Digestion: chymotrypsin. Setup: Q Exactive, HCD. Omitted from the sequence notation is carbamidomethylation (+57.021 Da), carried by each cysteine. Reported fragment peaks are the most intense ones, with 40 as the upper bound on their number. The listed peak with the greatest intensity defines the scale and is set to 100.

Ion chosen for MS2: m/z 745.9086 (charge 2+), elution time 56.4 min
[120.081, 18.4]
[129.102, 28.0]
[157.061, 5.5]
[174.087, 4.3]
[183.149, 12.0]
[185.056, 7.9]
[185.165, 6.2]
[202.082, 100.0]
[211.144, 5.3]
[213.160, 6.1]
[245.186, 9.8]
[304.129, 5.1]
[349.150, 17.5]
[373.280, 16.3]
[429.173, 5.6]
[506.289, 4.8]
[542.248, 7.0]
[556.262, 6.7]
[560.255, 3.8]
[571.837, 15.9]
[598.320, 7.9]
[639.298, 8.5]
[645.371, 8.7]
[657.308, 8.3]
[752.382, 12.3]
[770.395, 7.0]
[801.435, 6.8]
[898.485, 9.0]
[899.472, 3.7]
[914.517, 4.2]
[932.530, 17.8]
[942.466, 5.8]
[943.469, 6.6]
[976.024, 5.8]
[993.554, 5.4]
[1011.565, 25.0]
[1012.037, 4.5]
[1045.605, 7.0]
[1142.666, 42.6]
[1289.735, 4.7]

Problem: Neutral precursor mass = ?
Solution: The neutral mass is 1489.803 Da, from (m/z − 1.00728) × 2.

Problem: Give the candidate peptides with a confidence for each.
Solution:
- SNFPISEETIKLL | 99%

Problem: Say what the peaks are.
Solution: 120.08: imm. F; 174.09: a2; 183.15: int(PI-28); 185.06: b2-17; 202.08: b2; 211.14: int(PI); 245.19: y2; 349.15: b3; 373.28: y3; 429.17: b4-17; 556.26: int(PISEE); 571.84: y10^2; 645.37: y11^2; 657.31: int(PISEET); 914.52: y8-18; 932.53: y8; 1045.61: y9; 1142.67: y10; 1289.74: y11

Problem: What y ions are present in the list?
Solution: y2, y3, y8, y9, y10 and y11.

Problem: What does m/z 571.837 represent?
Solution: m/z 571.837 is labelled y10^2, which refers to the last 10 residues (PISEETIKLL), charge 2+.

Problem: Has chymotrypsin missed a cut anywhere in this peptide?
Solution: missed=1; after L12.

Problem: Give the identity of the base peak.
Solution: m/z 202.082, ion b2, the first 2 residues (SN), charge 1+.